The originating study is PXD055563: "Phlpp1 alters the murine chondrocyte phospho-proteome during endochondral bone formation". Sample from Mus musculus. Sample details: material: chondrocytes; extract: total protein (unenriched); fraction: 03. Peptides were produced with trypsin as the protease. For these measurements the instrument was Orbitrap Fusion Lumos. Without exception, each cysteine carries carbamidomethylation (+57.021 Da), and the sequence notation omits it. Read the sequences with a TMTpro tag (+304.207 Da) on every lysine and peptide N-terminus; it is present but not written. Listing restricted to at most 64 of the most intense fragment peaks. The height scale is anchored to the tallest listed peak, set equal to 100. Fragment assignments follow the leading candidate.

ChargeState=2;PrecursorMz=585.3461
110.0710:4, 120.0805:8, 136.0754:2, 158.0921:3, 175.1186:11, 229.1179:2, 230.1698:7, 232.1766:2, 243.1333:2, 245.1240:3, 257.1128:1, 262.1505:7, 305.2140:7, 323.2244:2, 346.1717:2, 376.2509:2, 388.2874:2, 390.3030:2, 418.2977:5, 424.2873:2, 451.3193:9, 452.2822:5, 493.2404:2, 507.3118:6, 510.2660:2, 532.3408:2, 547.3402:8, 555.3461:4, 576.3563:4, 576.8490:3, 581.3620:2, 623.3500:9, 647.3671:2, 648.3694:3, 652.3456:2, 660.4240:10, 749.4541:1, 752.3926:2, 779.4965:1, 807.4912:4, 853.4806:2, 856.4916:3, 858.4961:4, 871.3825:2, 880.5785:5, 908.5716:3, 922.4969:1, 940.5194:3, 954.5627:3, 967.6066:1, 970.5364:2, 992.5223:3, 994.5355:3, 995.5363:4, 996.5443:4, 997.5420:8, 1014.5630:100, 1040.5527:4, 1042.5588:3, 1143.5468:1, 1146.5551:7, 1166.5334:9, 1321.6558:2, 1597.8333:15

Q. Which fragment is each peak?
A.
y1 +R: 175.1186
y2 +S: 262.1505
y4 +FT: 510.2660
y5 +L: 623.3500
y6 +E: 752.3926
b1 +L: 418.2977
b2 +E: 547.3402
b3 +L: 660.4240
b4 +F: 807.4912
y1-NH3: 158.0921
y2-NH3: 245.1240
y3-NH3: 346.1717
y4-NH3: 493.2404
a1: 390.3030
a4: 779.4965
imm. F: 120.0805
intact tag: 305.2140

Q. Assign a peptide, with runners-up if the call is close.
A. LELFTSR (confident)

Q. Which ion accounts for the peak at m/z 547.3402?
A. The peak at m/z 547.3402 is b2: the first 2 residues (LE), charge 1+.

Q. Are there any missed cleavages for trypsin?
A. No missed cleavages.